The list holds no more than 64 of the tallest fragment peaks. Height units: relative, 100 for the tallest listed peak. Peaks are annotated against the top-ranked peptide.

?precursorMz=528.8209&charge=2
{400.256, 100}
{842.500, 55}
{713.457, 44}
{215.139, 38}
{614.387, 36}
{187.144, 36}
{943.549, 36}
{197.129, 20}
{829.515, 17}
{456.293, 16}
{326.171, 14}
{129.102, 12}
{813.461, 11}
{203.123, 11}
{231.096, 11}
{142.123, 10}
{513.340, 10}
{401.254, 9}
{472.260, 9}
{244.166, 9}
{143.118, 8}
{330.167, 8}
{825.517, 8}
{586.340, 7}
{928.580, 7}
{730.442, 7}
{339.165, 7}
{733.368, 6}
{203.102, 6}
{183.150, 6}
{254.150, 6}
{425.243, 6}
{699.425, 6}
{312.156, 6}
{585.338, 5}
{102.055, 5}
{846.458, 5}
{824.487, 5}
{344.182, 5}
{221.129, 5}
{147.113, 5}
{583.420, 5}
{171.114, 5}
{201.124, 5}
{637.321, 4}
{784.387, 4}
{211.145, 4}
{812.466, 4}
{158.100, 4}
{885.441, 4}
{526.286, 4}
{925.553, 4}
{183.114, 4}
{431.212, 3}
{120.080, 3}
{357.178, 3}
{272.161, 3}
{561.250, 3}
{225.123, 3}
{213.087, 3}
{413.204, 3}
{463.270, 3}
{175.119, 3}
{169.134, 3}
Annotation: y1 +K at 147.113, y4 +PGV at 400.256, y5 +I at 513.340, y6 +T at 614.387, y7 +V at 713.457, y8 +E at 842.500, y9 +T at 943.549, b2 +IT at 215.139, b3 +E at 344.182, y1-H2O at 129.102, y8-H2O at 824.487, y9-H2O++ at 463.270, b2-H2O at 197.129, b3-H2O at 326.171, b4-H2O at 425.243, b5-H2O at 526.286, a2 at 187.144, internal VT-H2O at 183.114, internal IP-CO at 183.150, internal VT at 201.124, internal TE-CO at 203.102, internal IP at 211.145, internal TE-H2O at 213.087, internal TE at 231.096, internal PGV at 254.150, internal TEV-H2O at 312.156, internal TEV at 330.167, internal TEVT at 431.212, E immonium at 102.055
Top candidate: ITEVTIPGVK - 99%
Formula: C48H85N11O15 | Calculated mass: 1055.6227 Da | Mass error: +4.3 ppm | Intensity explained: 69% | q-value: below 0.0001 | Protein's organism: Cellulophaga lytica | Precursor neutral mass: 1055.627 Da
Further peaks fit a co-eluting peptide: ELNLEPIAR, 2+, precursor 527.80. Ions: y1 at 175.119, b3 at 357.178, y4 at 456.293, y5 at 585.338, y7 at 812.466, y8 at 925.553

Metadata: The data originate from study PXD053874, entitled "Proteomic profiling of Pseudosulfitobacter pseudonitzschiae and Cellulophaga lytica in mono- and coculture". Species in the dataset: Cellulophaga lytica and Pseudosulfitobacter pseudonitzschiae. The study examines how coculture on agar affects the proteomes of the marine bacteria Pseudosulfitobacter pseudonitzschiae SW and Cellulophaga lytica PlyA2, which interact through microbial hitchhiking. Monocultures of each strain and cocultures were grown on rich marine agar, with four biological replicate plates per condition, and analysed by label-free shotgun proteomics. Experimental condition: material: cells from agar colonies; medium: RMAR agar (1.2% agar). The proteins had been digested by trypsin. Instrument used: Orbitrap Exploris 480. Fragmentation used: HCD.